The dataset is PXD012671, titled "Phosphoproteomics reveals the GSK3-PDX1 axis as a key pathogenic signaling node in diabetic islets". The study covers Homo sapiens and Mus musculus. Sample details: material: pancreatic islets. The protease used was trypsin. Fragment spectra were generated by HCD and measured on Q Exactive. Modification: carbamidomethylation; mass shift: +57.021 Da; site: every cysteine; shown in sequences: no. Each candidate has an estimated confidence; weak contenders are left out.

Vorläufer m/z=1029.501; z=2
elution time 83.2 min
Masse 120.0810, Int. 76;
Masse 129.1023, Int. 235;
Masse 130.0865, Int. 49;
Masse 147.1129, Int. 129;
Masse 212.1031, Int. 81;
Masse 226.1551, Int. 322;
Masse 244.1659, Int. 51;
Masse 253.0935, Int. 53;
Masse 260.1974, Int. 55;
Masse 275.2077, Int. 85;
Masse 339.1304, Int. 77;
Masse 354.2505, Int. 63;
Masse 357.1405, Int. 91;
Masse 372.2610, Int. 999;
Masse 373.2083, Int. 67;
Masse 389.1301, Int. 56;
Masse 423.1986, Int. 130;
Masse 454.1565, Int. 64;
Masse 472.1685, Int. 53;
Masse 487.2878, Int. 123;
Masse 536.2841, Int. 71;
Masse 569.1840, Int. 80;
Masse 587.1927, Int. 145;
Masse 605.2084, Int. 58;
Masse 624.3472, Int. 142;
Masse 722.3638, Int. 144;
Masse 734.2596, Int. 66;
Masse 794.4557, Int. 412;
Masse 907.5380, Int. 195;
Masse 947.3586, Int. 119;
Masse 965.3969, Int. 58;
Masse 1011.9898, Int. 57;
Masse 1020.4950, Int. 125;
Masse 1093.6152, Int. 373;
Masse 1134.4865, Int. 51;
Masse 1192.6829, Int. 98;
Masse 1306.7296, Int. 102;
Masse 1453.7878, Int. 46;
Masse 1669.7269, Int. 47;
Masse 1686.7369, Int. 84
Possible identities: {"ESGTDDFNVWIGLHDPKK": 0.99}
PTMs: none; Calculated monoisotopic mass: 2056.9854 Da; Explained intensity: 82%; Bonds covered: 11 of 17; Taxon: Homo sapiens; Precursor neutral mass: 2056.987 Da; Residues whose order the peaks leave open: E1-D6, G12-L13
Peak annotations:
| m/z | ion |
|---|---|
| 120.08 | F immonium |
| 129.10 | y1-18 |
| 130.09 | y1-17 |
| 147.11 | y1 |
| 226.16 | int(PK) |
| 253.09 | int(HD) |
| 275.21 | y2 |
| 354.25 | y3-18 |
| 357.14 | b4-18 |
| 372.26 | y3 |
| 389.13 | int(GTDD) |
| 423.20 | int(GLHD) |
| 472.17 | b5-18 |
| 487.29 | y4 |
| 587.19 | b6-18 |
| 605.21 | b6 |
| 624.35 | y5 |
| 734.26 | b7-18 |
| 794.46 | y7 |
| 907.54 | y8 |
| 1020.50 | parent-18^2+ |
| 1093.62 | y9 |
| 1192.68 | y10 |
| 1306.73 | y11 |
| 1453.79 | y12 |
| 1669.73 | b15-17 |
| 1686.74 | b15 |